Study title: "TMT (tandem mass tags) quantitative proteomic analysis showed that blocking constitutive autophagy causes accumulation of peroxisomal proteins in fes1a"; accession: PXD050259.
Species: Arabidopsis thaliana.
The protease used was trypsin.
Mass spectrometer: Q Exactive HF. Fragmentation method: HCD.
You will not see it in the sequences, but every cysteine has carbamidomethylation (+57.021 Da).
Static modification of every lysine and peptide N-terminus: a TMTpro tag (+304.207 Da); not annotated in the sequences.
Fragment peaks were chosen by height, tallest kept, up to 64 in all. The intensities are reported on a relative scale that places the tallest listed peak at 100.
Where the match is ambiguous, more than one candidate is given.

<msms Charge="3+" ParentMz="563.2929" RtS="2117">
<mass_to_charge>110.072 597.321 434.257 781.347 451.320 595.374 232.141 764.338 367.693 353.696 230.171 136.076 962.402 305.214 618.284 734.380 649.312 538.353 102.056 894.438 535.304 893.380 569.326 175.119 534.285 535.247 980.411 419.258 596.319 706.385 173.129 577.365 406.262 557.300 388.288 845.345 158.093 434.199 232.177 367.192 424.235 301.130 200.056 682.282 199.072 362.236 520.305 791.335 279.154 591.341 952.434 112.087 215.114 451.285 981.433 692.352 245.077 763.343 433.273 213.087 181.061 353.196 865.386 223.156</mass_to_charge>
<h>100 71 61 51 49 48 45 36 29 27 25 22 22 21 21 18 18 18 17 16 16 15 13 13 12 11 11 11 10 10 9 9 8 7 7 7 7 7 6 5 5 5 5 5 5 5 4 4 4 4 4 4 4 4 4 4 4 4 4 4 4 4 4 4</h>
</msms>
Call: NDDDESLGSK
Confidence: 99%
Elemental formula: C57[13C]14H116N14[15N]4O28; Matched intensity: 29%; Bonds covered: 9 of 9; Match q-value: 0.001; Precursor neutral mass: 1686.857 Da; Residues whose order the peaks leave open: none
What each peak is: 102.056 -> imm E, 305.214 -> cleaved tag, 419.258 -> b1, 451.320 -> y1, 534.285 -> b2, 538.353 -> y2, 577.365 -> y3-H2O, 595.374 -> y3, 649.312 -> b3, 764.338 -> b4, 865.386 -> a5, 893.380 -> b5, 962.402 -> b6-H2O, 980.411 -> b6